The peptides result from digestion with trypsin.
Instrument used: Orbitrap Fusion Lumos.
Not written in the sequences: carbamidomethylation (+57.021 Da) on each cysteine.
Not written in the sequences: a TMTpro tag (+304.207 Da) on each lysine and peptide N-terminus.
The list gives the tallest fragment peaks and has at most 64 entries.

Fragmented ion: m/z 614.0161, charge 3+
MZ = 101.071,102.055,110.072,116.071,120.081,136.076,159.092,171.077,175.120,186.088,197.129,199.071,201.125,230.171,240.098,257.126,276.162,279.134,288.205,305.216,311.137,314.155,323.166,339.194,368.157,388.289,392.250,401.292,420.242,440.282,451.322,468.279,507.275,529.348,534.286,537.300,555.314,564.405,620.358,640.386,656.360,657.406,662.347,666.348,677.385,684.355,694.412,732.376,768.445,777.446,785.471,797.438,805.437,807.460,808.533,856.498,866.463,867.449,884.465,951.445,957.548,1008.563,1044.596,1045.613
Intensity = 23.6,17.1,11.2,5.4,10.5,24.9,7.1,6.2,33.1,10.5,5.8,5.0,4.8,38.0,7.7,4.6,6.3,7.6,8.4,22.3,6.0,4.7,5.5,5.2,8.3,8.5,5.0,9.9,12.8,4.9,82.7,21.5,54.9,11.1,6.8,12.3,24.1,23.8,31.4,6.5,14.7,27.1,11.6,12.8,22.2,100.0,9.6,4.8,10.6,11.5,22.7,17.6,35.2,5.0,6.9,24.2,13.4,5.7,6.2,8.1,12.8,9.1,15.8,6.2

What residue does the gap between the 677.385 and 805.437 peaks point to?
Measured gap 128.052 versus residue mass 128.059: a match to glutamine (Q).

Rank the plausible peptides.
SDLGQLDNEIK
ID confidence: 0.99

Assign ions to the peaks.
451.322 -> y1; 507.275 -> b2; 805.437 -> b5; 620.358 -> b3; 564.405 -> y2; 101.071 -> imm. Q; 305.216 -> tag ion; 677.385 -> b4; 102.055 -> imm. E; 777.446 -> a5; 392.250 -> b1

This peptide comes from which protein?
Microtubule-actin cross-linking factor 1, isoforms 1/2/3/4 (Macf1, Q9QXZ0), residues 4695 to 4705.

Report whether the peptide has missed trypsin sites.
Count: 0.

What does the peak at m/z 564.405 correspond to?
The ion at m/z 564.405 is y2, corresponding to the last 2 residues (IK), charge 1+.

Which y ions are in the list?
y1 and y2.